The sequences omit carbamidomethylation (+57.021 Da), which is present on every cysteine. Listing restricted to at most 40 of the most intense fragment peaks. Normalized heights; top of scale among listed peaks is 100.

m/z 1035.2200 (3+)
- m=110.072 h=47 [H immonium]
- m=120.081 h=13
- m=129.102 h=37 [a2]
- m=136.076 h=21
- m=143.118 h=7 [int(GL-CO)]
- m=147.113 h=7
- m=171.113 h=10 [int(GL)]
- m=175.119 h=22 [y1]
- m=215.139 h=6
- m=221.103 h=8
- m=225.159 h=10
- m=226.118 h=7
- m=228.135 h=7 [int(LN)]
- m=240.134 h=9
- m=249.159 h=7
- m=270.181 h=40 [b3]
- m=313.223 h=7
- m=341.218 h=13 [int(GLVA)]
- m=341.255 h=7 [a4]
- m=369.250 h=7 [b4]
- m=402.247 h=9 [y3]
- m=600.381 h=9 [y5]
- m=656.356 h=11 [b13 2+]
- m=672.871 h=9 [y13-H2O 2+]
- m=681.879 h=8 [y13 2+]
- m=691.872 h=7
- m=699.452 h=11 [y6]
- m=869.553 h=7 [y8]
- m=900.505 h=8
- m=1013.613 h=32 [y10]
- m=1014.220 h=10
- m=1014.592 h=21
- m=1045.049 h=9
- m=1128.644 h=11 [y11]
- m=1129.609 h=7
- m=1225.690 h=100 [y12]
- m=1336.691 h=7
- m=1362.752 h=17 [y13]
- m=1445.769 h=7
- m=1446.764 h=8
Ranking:
- VGLVASQKNDLDAVALM[Oxidation]HPDGSAVVVVLNR [0.90]
Modifications: oxidation on M17 | Elemental formula: C134H227N39O43S | Monoisotopic mass: 3102.6496 Da | Backbone bonds with an ion: 12 of 29 | From protein: Lysosomal acid glucosylceramidase (GBA1, P04062) | Taxon: Homo sapiens | Observed mass: 3102.638 Da

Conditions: Sample: Homo sapiens. Proteome study of primary human endothelial cells and fibroblasts activated with interleukin 1-beta, fractionated into secreted, cytoplasmic and nuclear proteins to define cell type-specific inflammatory signatures. This dataset holds the cytoplasmic fraction of stimulated dermal fibroblasts only. Experimental condition: material: primary fibroblasts; treatment: interleukin 1-beta; extract: cytoplasmic fraction; method: Q Exactive, data-dependent, label-free. Digest: trypsin. The data were collected using HCD fragmentation.